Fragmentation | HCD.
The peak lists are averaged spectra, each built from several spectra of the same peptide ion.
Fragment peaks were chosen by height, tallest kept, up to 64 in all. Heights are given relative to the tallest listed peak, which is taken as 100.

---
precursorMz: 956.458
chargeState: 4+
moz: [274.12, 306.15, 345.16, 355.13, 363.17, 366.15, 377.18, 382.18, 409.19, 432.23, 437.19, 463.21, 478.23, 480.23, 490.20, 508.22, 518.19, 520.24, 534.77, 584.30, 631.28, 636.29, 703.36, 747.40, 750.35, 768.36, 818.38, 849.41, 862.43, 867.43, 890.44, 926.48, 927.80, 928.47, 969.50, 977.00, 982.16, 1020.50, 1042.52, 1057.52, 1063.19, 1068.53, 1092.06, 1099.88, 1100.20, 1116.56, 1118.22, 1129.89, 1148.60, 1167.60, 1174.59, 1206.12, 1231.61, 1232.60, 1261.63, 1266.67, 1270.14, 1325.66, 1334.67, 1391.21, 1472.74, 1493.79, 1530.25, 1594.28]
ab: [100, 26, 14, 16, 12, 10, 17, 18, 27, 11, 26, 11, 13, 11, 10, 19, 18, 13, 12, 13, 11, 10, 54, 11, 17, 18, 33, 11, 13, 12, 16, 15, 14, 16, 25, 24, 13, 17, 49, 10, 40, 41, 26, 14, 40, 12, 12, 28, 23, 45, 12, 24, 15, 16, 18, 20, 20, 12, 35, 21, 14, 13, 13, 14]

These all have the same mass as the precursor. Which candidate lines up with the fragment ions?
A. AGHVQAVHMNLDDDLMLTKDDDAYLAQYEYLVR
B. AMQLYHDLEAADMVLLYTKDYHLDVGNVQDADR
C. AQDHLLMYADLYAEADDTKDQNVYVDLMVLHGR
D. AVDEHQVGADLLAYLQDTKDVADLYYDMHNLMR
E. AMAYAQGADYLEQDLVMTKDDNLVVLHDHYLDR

Answer: E (AMAYAQGADYLEQDLVMTKDDNLVVLHDHYLDR). Matching b and y ions: 1 for A, 4 for B, 1 for C, 3 for D and 31 for E.

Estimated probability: 99%
Explained peaks: 274.12: b3; 703.36: y5; 1042.52: y17 2+; 1167.60: y9; 1068.53: y8; 1063.19: y27 3+; 1334.67: y22 2+; 818.38: y6; 409.19: a4; 306.15: int(AYA); 1092.06: y18 2+; 437.19: b4; 1206.12: y20 2+; 977.00: y16 2+; 1148.60: y19 2+; 1391.21: y23 2+; 1270.14: y21 2+; 1266.67: y10; 508.22: b5; 1261.63: y21-NH3 2+; 1020.50: y25 3+; 926.48: y15 2+; 1594.28: y27 2+; 927.80: y23 3+; 1472.74: y24 2+; 478.23: y7 2+; 584.30: y9 2+; 862.43: y14 2+; 982.16: y24 3+; 1530.25: y25 2+; 1493.79: y12; 1325.66: y22-H2O 2+; 534.77: y8 2+; 363.17: int(YAQ); 480.23: a5; 747.40: y12 2+; 636.29: b6; 366.15: int(MAY)